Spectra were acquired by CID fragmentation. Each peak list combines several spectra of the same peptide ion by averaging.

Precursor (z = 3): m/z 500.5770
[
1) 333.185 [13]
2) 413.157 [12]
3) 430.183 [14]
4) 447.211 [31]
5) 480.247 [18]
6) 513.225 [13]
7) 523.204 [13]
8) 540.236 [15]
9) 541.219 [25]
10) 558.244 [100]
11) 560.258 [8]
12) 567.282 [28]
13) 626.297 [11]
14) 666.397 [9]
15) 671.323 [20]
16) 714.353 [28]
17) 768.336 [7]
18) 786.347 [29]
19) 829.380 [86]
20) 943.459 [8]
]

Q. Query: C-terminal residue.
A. The residue is lysine (K).

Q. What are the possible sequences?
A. KDGEQIDFSFWK
Confidence: 99%

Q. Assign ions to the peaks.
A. 333.185 = y2+, 413.157 = b4-NH3+, 430.183 = b4+, 480.247 = y3+, 540.236 = b5-H2O+, 541.219 = b5-NH3+, 558.244 = b5+, 567.282 = y4+, 671.323 = b6+, 714.353 = y5+, 768.336 = b7-H2O+, 786.347 = b7+, 829.380 = y6+

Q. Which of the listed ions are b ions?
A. b4, b5, b6 and b7.

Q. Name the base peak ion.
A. The ion b5+ accounts for m/z 558.244: the first 5 residues (KDGEQ), charge 1+.

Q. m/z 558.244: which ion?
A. m/z 558.244 is due to b5+, that is, the first 5 residues (KDGEQ), charge 1+.

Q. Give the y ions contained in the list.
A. y2, y3, y4, y5 and y6.